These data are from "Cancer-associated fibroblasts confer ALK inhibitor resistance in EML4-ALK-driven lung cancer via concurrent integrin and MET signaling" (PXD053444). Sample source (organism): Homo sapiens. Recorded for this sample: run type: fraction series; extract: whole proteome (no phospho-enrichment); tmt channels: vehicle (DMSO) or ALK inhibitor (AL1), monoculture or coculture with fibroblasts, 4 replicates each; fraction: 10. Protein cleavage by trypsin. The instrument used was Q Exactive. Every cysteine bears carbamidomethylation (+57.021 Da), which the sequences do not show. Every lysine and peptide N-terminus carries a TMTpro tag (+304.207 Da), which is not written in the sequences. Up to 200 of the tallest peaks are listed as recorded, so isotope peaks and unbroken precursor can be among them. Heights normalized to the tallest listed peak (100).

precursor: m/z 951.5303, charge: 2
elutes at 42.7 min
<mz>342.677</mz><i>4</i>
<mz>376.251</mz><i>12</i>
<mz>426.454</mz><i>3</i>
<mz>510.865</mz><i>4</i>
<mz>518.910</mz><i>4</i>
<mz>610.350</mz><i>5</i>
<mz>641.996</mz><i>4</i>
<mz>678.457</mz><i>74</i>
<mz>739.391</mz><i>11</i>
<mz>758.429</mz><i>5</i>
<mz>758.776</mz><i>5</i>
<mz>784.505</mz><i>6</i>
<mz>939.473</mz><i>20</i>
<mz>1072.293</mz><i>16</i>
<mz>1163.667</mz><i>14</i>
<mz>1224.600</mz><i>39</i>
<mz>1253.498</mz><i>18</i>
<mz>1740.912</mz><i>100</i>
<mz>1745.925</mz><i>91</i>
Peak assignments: y3 +ARK (678.457); y8 (1163.667); b1 +A (376.251); b3 +AY (610.350); b4 +E (739.391); b6 +AE (939.473); b9 +LGD (1224.600)
Call: AAYEAELGDARK - probable, 90%
Modifications: only the fixed ones; Elemental formula: C71[13C]14H138N18[15N]4O26; Precursor mass error: -2.3 ppm; Intensity explained: 40%; Bonds covered: 5 of 11; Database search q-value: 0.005; Protein: Prelamin-A/C (LMNA, P02545); Protein positions: 79-90; Organism: Homo sapiens; Stretches of unproven order: A2-Y3, A5-E6, L7-D9, A10-K12